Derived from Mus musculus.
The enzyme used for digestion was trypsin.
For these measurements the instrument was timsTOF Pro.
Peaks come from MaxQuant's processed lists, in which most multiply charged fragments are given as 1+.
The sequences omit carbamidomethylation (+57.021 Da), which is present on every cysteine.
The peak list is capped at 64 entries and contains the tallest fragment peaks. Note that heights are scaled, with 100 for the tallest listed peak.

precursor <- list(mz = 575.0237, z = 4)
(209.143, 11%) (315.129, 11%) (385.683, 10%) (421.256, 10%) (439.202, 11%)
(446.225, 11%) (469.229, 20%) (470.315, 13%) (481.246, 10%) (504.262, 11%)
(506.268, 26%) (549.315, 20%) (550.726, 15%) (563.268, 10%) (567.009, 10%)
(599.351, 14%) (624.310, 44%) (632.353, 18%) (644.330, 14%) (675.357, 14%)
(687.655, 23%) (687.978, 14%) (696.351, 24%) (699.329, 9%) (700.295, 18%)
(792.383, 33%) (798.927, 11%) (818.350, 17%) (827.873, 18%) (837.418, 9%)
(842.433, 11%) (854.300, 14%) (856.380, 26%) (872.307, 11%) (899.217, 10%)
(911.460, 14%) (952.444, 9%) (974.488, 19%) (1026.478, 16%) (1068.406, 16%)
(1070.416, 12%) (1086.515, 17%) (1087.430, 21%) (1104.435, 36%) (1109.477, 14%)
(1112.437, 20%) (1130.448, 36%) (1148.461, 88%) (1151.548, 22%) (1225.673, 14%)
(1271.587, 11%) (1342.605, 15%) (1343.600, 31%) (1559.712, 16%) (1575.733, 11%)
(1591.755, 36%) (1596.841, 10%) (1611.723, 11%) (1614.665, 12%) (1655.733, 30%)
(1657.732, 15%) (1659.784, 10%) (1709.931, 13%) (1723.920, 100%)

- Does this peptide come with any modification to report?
  Yes: oxidation on M15.

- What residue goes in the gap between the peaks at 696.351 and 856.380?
  Taking the difference yields 160.029, in agreement with cysteine (C) with carbamidomethylation, residue mass 160.031.

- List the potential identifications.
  {"HVPTAHPPHHCAVCM[Oxidation]QFVR": "99%"}

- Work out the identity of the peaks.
  a2+: 209.14
y3+: 421.26
b5+: 506.27
y4+: 549.32
y5-CH4SO+: 632.35
y17+++: 687.66
y5+: 696.35
y6-CH4SO+: 792.38
y13++: 827.87
y6+: 856.38
b9+: 974.49
y8+: 1026.48
b11+: 1271.59
b12+: 1342.61